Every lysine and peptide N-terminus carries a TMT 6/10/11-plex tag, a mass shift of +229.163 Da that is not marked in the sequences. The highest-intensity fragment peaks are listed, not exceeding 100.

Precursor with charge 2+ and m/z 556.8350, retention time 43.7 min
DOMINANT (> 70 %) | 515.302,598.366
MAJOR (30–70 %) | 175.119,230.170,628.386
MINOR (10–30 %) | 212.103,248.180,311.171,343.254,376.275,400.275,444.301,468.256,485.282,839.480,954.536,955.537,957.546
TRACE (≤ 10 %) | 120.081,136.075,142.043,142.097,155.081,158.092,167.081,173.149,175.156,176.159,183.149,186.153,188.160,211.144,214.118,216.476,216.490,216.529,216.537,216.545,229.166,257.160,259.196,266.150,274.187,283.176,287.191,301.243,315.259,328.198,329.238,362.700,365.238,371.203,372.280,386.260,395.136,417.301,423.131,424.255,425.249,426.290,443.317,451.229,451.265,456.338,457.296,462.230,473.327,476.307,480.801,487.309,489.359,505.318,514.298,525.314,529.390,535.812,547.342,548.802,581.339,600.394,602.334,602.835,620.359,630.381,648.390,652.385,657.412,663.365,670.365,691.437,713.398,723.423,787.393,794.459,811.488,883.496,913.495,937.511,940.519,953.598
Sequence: GLDIPNVR
Confidence: 98%
PTMs: only the fixed ones
Chemical formula: C46[13C]4H86N13[15N]O14
Intensity explained: 59%
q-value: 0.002
Protein: RNA helicase (PL10, A0AAU7PER0)
Position in protein: 600-607
What each peak is: b3 = 515.302 | y5 = 598.366 | whole tag = 230.170 | b4 = 628.386 | y1 = 175.119 | y4-NH3 = 468.256 | y4 = 485.282 | int PN = 212.103 | b6 = 839.480 | b2 = 400.275 | int PNV = 311.171 | y1-NH3 = 158.092 | b1 = 287.191 | y3-NH3 = 371.203 | y5-NH3 = 581.339 | a2 = 372.280 | y2-NH3 = 257.160 | y2 = 274.187 | a4 = 600.394 | a6 = 811.488 | y6 = 713.398 | a1 = 259.196 | int NV = 214.118 | int IPNV = 424.255 | a3 = 487.309 | int IP = 211.144 | int IP-CO = 183.149

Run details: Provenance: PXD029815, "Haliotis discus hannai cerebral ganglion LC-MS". Material from Haliotis discus hannai was analysed. Proteolysis was carried out with trypsin. The spectra come from LTQ FT, and fragmentation was by HCD.